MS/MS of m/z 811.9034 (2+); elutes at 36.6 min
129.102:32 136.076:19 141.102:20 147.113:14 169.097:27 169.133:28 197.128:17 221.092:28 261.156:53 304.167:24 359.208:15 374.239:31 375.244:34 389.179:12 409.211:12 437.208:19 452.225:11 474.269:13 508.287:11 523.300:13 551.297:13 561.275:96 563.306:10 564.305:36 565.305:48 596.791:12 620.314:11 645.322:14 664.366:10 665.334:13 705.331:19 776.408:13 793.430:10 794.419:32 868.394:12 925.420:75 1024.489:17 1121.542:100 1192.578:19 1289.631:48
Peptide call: YGLPAPVGYAC(cam)TTPR
Match probability: 0.99
Lower-ranked matches: none in contention
PTMs: carbamidomethylation on C11; Error: -0.0 ppm; Bonds covered: 9 of 14; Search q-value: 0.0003; Residues whose order the peaks leave open: Y1-G2, A10-C11, T12-R15
Fragment assignments: y4 = 474.269, y6 = 705.331, y7 = 868.394, y8 = 925.420, y9 = 1024.489, y10 = 1121.542, y10++ = 561.275, y11 = 1192.578, y11++ = 596.791, y12 = 1289.631, y12++ = 645.322, b2 = 221.092, int PA-CO = 141.102, int PA = 169.097, int PV-CO = 169.133, int PV = 197.128, Y immonium = 136.076

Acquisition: Digestion was done with trypsin. Fragmentation by HCD.